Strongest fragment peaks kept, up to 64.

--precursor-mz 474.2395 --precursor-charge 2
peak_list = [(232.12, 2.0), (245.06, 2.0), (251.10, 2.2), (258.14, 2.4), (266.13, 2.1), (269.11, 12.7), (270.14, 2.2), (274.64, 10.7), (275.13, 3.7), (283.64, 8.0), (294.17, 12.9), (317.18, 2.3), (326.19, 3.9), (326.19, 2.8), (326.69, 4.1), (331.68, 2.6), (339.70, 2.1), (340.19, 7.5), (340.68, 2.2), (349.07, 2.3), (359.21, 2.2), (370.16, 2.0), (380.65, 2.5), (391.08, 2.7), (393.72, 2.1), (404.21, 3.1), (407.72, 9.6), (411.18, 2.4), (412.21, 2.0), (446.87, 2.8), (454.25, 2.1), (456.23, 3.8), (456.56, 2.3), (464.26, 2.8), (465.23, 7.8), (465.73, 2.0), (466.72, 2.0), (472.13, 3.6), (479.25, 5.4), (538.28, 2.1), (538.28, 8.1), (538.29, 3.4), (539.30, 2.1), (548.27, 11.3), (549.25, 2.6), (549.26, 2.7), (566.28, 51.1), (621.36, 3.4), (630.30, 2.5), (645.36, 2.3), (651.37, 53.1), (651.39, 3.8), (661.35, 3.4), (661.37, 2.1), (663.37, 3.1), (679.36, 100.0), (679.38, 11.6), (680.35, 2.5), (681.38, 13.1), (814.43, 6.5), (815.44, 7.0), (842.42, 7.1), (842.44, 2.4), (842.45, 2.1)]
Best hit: RHQGSLYS
Est. probability: 95%
Chemical formula: C40H62N14O13 | Error: +2.5 ppm | Explained intensity: 69% | Bond coverage: 5 of 7 | Protein: Regucalcin (Rgn, Q64374) | Neutral mass: 946.464 Da | Order not shown by the fragments: R1-H2, Q3-G4
Fragment ions: y_2-H2O at 251.10; y_2 at 269.11; b_5-H2O²⁺ at 274.64; b_5-NH3²⁺ at 275.13; b_5²⁺ at 283.64; b_2 at 294.17; b_6²⁺ at 340.19; b_3-H2O at 404.21; p-H2O²⁺ at 465.23; p-NH3²⁺ at 465.73; b_4 at 479.25; a_5 at 538.28; b_5-H2O at 548.27; b_5-NH3 at 549.25; b_5 at 566.28; a_6 at 651.37; b_6-H2O at 661.35; b_6 at 679.36; a_7 at 814.43; b_7 at 842.42

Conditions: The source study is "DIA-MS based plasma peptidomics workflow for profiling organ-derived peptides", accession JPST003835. The sample was taken from Mus musculus. Protease: none. The measurements were made on timsTOF HT.